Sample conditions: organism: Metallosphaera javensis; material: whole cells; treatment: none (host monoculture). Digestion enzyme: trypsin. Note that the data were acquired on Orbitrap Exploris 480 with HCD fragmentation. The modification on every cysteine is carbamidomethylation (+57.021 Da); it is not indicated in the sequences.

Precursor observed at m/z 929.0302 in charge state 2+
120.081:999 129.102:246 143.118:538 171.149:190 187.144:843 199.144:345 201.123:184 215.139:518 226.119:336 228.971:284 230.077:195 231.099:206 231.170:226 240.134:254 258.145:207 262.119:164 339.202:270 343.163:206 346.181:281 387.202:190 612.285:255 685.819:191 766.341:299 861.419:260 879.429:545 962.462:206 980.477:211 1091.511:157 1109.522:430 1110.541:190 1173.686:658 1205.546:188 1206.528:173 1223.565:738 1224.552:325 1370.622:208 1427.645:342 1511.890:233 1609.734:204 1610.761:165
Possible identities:
#1 VVM[Oxidation]PQLPIVADTGLFLK | 0.60
Matched peaks:
immonium F 120.081
y1-18 129.102
a2 171.149
b2 199.144
int PQL 339.202
b3 346.181
y11 1173.686
y14 1511.890